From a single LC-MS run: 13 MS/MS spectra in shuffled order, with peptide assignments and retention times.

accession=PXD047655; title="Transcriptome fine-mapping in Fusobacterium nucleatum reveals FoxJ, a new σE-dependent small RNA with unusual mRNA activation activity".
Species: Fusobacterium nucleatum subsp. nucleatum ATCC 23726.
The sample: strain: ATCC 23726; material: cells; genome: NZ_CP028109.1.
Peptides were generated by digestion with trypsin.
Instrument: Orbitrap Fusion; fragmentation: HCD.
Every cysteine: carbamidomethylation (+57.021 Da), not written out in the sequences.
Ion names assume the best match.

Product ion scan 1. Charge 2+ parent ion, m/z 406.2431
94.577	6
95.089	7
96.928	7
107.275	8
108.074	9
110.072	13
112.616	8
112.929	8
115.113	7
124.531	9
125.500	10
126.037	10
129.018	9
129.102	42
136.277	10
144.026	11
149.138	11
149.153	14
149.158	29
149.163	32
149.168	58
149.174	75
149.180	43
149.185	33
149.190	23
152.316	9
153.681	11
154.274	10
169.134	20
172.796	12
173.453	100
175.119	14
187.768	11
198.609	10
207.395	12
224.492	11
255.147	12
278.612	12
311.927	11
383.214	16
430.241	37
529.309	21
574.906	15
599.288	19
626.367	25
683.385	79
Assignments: 175.119 y1, 255.147 y2-NH3, 430.241 y4, 529.309 y5, 626.367 y6, 683.385 y7
Leading candidate: KGPVTGPR
How sure: firm
Elution time: 21.4 minutes

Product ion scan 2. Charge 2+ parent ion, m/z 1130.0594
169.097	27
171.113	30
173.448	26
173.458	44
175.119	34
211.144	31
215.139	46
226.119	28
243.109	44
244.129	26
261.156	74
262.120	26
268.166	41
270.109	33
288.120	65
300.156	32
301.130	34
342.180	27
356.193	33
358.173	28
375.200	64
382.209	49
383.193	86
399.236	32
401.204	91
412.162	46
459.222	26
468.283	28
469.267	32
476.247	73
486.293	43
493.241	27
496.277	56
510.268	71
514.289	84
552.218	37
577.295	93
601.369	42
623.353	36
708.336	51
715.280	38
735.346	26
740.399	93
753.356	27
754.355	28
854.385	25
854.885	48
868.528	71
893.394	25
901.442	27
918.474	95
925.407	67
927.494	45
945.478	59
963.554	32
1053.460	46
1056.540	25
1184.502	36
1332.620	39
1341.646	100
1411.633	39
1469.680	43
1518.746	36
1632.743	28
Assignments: 171.113 b2, 211.144 internal PL, 215.139 internal TL, 244.129 y2-NH3, 261.156 y2, 270.109 internal GET-H2O, 288.120 internal GET, 300.156 b3, 301.130 internal YH, 358.173 y3-NH3, 375.200 y3, 382.209 internal GNPL, 383.193 b4-H2O, 401.204 b4, 459.222 y4-NH3, 476.247 y4, 486.293 a5, 496.277 b5-H2O, 514.289 b5, 577.295 y5, 708.336 y6, 735.346 y13^2, 901.442 y8-NH3, 918.474 y8, 927.494 b8, 1056.540 b9, 1332.620 y12, 1341.646 b12, 1469.680 y13, 1632.743 y14
Leading candidate: IGETLIYHENGNPLMTTNNK
How sure: firm
Elution time: 78.4 minutes

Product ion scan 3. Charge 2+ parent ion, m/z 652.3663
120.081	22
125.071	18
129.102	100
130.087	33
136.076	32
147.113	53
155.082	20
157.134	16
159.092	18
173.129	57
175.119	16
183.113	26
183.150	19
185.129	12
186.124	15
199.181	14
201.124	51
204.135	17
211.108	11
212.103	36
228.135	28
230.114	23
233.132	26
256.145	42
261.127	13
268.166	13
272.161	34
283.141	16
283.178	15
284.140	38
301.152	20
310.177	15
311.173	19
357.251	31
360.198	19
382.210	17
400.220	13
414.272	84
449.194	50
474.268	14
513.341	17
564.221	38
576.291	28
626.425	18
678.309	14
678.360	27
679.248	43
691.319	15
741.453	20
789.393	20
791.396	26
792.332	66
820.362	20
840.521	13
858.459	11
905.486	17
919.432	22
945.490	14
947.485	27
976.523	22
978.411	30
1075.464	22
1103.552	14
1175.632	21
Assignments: 129.102 y1-H2O, 130.087 y1-NH3, 136.076 Imm-Y, 147.113 y1, 186.124 b2, 268.166 internal GPI, 283.141 b3-H2O, 301.152 b3, 357.251 y3, 414.272 y4, 513.341 y5, 626.425 y6, 678.309 b6, 741.453 y7, 791.396 b7, 840.521 y8, 947.485 b9, 1175.632 y11
Leading candidate: KGDYVDLVGPIK
How sure: firm
Further peaks fit a co-eluting peptide: GATVAVQGFGNVGK/2 at m/z 652.85, with 204.135 y2, 230.114 b3, 400.220 b5, 474.268 y5, 678.360 y7, 905.486 y9, 976.523 y10
Elution time: 74.1 minutes

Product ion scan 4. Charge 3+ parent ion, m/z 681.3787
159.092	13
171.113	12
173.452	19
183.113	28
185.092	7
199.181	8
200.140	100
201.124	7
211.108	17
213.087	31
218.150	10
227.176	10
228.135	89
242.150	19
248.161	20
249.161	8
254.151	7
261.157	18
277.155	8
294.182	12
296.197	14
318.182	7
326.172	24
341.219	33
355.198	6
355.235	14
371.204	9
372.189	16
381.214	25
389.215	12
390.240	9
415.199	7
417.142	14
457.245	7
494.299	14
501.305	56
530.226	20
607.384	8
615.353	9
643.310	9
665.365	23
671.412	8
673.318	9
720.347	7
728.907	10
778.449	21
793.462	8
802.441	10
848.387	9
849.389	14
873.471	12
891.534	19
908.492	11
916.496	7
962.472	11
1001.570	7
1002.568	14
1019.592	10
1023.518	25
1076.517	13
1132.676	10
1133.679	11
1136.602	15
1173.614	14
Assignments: 242.150 y5-H2O^2, 248.161 y2, 326.172 b3, 501.305 y5, 671.412 y7, 728.907 y15^2, 802.441 y16^2, 873.471 y9, 916.496 y18^2, 1001.570 y10, 1173.614 y12
Leading candidate: IPDLFGLIGDKSDGIPGVTK
How sure: firm
Further peaks fit a co-eluting peptide: NLLQLLYLQNK/2 at m/z 680.41, with 228.135 b2, 261.157 y2, 341.219 b3, 389.215 y3, 665.365 y5, 778.449 y6, 891.534 y7, 1019.592 y8, 1132.676 y9
Elution time: 119.0 minutes

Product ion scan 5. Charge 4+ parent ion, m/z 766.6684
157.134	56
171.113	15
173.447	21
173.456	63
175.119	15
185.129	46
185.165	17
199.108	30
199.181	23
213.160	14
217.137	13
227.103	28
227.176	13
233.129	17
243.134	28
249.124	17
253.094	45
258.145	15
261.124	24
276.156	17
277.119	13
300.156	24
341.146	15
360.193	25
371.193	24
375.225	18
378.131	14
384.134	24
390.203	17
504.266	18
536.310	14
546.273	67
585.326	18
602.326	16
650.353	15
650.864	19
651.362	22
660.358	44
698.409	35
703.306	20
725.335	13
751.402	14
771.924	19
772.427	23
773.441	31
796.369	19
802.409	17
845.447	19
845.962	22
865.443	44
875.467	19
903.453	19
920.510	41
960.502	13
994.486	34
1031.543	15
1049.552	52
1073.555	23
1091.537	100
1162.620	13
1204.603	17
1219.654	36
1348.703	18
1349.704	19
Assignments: 258.145 y2-H2O, 276.156 y2, 341.146 internal PEN, 360.193 internal PYV, 390.203 internal LEF, 536.310 y4, 546.273 y9^2, 585.326 b5, 650.353 y5, 650.864 b11^2, 651.362 b11^2 isotope, 698.409 b6, 703.306 internal PENTNF, 751.402 y6, 771.924 b13^2, 772.427 b13^2 isotope, 865.443 y7, 994.486 y8, 1091.537 y9
Leading candidate: KVEDIIKDPYVLEFLGLPENTNFLEK
How sure: good
Further peaks fit a co-eluting peptide: DHMILDALTDAYHNIHMGITAENIAER/4 at m/z 766.87, with 175.119 y1, 253.094 b2, 384.134 b3, 602.326 y5, 725.335 b6, 796.369 b7, 802.409 y7, 903.453 y8, 1073.555 y10, 1204.603 y11
Elution time: 130.2 minutes

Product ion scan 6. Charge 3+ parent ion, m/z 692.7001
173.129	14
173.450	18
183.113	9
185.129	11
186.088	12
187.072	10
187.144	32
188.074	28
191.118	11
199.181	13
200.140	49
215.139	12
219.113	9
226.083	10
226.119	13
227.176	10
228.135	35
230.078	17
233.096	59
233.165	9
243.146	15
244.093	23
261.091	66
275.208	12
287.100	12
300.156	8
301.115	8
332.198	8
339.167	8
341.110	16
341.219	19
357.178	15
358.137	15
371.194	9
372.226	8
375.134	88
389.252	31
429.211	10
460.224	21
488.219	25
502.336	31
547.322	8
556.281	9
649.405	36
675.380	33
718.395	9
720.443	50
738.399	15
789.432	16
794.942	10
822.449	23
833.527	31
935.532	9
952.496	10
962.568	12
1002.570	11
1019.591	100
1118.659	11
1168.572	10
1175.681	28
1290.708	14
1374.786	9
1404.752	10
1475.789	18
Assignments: 185.129 internal IA, 186.088 internal AN, 187.072 internal GE, 191.118 internal AF-CO, 199.181 internal LI-CO, 200.140 internal NL-CO, 219.113 internal AF, 226.083 internal EN-H2O, 227.176 internal LI, 228.135 internal NL, 230.078 internal ND, 233.096 a2, 243.146 internal NK, 244.093 internal EN, 261.091 b2, 275.208 y2, 287.100 internal NDG, 300.156 internal GEI, 301.115 internal AND, 332.198 internal IAF, 339.167 internal ENL-H2O, 341.219 internal NLI, 357.178 internal ENL, 358.137 internal ANDG, 371.194 internal GEIA, 372.226 y3-NH3, 375.134 b3, 389.252 y3, 460.224 a4, 488.219 b4, 502.336 y4, 649.405 y5, 720.443 y6, 738.399 y14^2, 794.942 y15^2, 833.527 y7, 962.568 y8, 1002.570 y9-NH3, 1019.591 y9, 1118.659 y10, 1175.681 y11, 1290.708 y12, 1404.752 y13, 1475.789 y14
Leading candidate: MENLIANDGVGEIAFLNKK
How sure: firm
Elution time: 100.2 minutes

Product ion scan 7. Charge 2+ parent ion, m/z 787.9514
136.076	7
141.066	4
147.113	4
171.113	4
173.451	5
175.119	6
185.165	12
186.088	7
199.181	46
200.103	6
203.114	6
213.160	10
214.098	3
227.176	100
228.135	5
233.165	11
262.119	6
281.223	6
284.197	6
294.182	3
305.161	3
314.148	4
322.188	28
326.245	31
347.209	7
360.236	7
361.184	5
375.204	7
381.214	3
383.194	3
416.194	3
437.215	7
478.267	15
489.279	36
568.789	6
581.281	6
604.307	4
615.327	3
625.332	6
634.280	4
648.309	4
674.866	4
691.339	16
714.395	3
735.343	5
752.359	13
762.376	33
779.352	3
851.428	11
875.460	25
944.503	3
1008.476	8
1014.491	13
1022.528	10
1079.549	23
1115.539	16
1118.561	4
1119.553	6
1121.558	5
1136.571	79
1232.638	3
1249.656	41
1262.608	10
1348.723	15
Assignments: 147.113 y1, 171.113 internal LG, 185.165 internal LV-CO, 199.181 a2, 213.160 internal LV, 227.176 b2, 228.135 internal LGG, 262.119 internal GGF, 326.245 b3, 360.236 y3, 375.204 internal LGGF, 489.279 y4, 568.789 y11^2, 604.307 y5, 625.332 y12^2, 674.866 y13^2, 691.339 y6, 762.376 y7, 875.460 y8, 1022.528 y9, 1079.549 y10, 1118.561 y11-H2O, 1119.553 y11-NH3, 1136.571 y11, 1232.638 y12-NH3, 1249.656 y12, 1348.723 y13
Leading candidate: LLVLGGFLASDERGK
How sure: firm
Further peaks fit a co-eluting peptide: GGAQFTYVSLDDFR/2 at m/z 788.38, with 175.119 y1, 186.088 b3, 314.148 b4, 322.188 y2, 437.215 y3, 752.359 y6, 851.428 y7, 1014.491 y8, 1115.539 y9, 1262.608 y10
Elution time: 100.2 minutes

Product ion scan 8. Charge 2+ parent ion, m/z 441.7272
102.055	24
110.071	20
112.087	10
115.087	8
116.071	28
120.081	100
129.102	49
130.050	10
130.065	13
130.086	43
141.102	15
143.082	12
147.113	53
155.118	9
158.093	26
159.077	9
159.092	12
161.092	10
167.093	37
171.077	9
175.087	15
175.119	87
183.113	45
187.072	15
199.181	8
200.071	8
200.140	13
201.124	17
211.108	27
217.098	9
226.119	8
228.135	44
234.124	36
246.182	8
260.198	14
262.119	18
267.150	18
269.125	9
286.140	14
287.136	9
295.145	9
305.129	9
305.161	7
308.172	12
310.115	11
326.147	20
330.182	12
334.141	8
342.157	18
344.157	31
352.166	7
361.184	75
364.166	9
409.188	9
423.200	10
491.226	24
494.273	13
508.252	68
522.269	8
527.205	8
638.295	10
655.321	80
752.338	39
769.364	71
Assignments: 102.055 Imm-E, 112.087 Imm-R-NH3, 120.081 Imm-F, 158.093 y1-NH3, 159.077 internal GE-CO, 175.119 y1, 187.072 internal GE, 200.140 a2, 211.108 b2-NH3, 228.135 b2, 234.124 internal NF-CO, 262.119 internal NF, 267.150 internal FF-CO, 287.136 y2-NH3, 295.145 internal FF, 334.141 internal FGE, 344.157 y3-NH3, 352.166 internal FFG, 361.184 y3, 409.188 internal NFF, 491.226 y4-NH3, 494.273 a4, 508.252 y4, 522.269 b4, 638.295 y5-NH3, 655.321 y5, 752.338 y6-NH3, 769.364 y6
Leading candidate: INFFGER
How sure: firm
Elution time: 77.2 minutes

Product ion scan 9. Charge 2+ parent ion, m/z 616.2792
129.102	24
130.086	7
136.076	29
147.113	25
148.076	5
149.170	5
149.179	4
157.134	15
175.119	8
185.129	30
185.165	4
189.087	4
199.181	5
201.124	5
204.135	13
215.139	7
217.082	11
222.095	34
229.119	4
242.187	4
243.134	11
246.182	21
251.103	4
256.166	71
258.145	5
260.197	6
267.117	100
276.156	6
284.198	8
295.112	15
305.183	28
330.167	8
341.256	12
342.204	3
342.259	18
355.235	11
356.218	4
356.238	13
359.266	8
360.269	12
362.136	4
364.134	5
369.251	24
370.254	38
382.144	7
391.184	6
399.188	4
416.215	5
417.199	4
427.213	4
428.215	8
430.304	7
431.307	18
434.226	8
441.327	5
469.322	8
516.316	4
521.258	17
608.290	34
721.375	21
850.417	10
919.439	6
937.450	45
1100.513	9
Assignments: 129.102 y1-H2O, 130.086 y1-NH3, 136.076 Imm-Y, 147.113 y1, 189.087 internal SE-CO, 201.124 internal LS, 204.135 y2, 215.139 internal EL-CO, 217.082 internal SE, 243.134 internal EL, 251.103 internal YS, 267.117 a2, 295.112 b2, 305.183 y3, 330.167 internal SEL, 364.134 b3-H2O, 382.144 b3, 416.215 y4-H2O, 417.199 y4-NH3, 434.226 y4, 521.258 y5, 608.290 y6, 721.375 y7, 850.417 y8, 919.439 y9-H2O, 937.450 y9, 1100.513 y10
Leading candidate: MYSELSSETGK
How sure: firm
Elution time: 48.9 minutes

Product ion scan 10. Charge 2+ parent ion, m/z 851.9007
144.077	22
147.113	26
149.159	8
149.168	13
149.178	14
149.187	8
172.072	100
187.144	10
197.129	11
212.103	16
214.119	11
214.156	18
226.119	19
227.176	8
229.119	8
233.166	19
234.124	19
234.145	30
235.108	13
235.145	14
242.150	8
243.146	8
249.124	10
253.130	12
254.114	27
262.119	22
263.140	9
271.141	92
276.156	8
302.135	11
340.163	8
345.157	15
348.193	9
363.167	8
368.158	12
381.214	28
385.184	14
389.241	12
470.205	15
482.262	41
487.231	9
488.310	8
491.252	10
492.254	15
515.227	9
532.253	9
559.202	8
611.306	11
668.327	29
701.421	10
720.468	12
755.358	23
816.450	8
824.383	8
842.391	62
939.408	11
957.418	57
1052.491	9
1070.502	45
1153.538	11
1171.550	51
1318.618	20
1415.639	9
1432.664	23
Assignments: 144.077 a2, 147.113 y1, 172.072 b2, 214.119 internal VN, 229.119 internal LD, 234.124 internal NF-CO, 234.145 y2, 235.108 internal FS, 243.146 a3, 249.124 internal FT, 253.130 b3-H2O, 254.114 b3-NH3, 262.119 internal NF, 271.141 b3, 345.157 internal NFT-H2O, 363.167 internal NFT, 368.158 b4-NH3, 381.214 y3, 385.184 b4, 470.205 y9-H2O^2, 482.262 y4, 515.227 b5-NH3, 532.253 b5, 611.306 y5, 668.327 y6, 755.358 y7, 824.383 y8-H2O, 842.391 y8, 939.408 y9-H2O, 957.418 y9, 1052.491 y10-H2O, 1070.502 y10, 1153.538 y11-H2O, 1171.550 y11, 1318.618 y12, 1415.639 y13-NH3, 1432.664 y13
Leading candidate: NGVNFTLDSSGETFSK
How sure: firm
Elution time: 80.7 minutes

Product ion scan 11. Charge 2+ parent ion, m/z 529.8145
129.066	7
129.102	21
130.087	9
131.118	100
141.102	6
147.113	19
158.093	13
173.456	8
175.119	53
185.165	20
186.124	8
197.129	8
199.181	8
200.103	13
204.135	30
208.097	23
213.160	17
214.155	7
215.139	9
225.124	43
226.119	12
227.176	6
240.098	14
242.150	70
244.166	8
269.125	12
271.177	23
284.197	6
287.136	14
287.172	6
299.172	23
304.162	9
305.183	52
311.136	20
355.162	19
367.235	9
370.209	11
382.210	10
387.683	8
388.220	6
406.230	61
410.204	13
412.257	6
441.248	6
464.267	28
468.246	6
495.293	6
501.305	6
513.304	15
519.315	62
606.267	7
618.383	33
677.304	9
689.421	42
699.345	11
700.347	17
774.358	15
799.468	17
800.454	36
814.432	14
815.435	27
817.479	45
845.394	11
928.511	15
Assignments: 129.102 y1-H2O, 130.087 y1-NH3, 147.113 y1, 185.165 internal VL-CO, 186.124 y2-H2O, 197.129 internal LT-H2O, 200.103 internal QA, 204.135 y2, 213.160 internal VL, 214.155 a2, 215.139 internal LT, 225.124 b2-NH3, 242.150 b2, 284.197 internal AVL, 287.172 y3-H2O, 299.172 internal QAV, 305.183 y3, 370.209 b3, 388.220 y4-H2O, 406.230 y4, 412.257 internal QAVL, 441.248 b4, 464.267 y9-H2O^2, 501.305 y5-H2O, 519.315 y5, 618.383 y6, 689.421 y7, 799.468 y8-H2O, 800.454 y8-NH3, 817.479 y8, 928.511 y9-NH3
Leading candidate: LQQAVLTTGK
How sure: firm
Elution time: 46.5 minutes

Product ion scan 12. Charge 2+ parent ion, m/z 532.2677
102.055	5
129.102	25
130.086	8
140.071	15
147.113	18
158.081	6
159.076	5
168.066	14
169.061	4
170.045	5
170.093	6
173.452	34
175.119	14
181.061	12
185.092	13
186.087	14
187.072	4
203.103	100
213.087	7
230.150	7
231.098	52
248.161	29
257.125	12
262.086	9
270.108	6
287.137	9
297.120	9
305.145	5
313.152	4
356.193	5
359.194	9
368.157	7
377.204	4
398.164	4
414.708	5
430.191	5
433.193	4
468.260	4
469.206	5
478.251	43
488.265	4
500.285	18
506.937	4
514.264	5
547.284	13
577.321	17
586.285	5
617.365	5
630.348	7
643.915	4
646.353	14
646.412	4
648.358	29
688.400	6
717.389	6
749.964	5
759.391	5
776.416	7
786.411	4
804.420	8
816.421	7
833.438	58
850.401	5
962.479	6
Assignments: 102.055 Imm-E, 129.102 y1-H2O, 130.086 y1-NH3, 147.113 y1, 159.076 internal EG-CO, 169.061 internal EG-H2O, 186.087 internal GQ, 187.072 internal EG, 203.103 a2, 213.087 b2-H2O, 230.150 y2-H2O, 231.098 b2, 248.161 y2, 257.125 internal GQA, 270.108 b3-H2O, 356.193 internal GQAV, 359.194 y3-H2O, 377.204 y3, 398.164 b4-H2O, 469.206 b5-H2O, 478.251 y4, 577.321 y5, 586.285 b6, 630.348 y6-H2O, 648.358 y6, 759.391 y7-NH3, 776.416 y7, 833.438 y8, 962.479 y9
Leading candidate: TEGQAVTETK
How sure: firm
Further peaks fit a co-eluting peptide: NM[Oxidation]SAVTNNAK/2 at m/z 533.25, with 262.086 b2, 547.284 y5, 646.353 y6, 717.389 y7, 804.420 y8
Elution time: 24.3 minutes

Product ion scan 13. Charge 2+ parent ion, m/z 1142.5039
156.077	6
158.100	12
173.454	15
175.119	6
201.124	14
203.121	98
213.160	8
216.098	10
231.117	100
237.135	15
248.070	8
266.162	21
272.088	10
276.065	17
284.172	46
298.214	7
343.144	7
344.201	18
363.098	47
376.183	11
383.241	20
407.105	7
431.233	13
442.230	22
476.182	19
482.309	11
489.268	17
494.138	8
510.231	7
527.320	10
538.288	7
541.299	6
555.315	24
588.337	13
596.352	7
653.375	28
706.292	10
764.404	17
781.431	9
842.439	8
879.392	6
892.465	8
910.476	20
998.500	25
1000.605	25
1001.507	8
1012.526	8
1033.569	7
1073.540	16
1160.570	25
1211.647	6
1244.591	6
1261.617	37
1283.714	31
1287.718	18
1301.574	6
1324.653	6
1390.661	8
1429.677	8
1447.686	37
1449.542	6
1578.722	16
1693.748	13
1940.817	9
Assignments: 201.124 internal IS, 203.121 a2, 213.160 internal VI, 231.117 b2, 237.135 internal VH, 248.070 internal SC, 266.162 y2-H2O, 276.065 internal CD, 284.172 y2, 344.201 b3, 363.098 internal SCD, 383.241 y3, 407.105 internal CDM, 431.233 b4, 476.182 internal ISCD, 482.309 y4, 494.138 internal SCDM, 596.352 y5, 653.375 y6, 706.292 b6, 764.404 y7-NH3, 781.431 y7, 892.465 y8-H2O, 910.476 y8, 1073.540 y9, 1160.570 y10, 1244.591 y11-NH3, 1261.617 y11, 1390.661 y12, 1429.677 y13-H2O, 1447.686 y13, 1578.722 y14, 1693.748 y15, 1940.817 y17
Leading candidate: MVISCDMGETSYEQGNVVHK
How sure: firm
Elution time: 67.6 minutes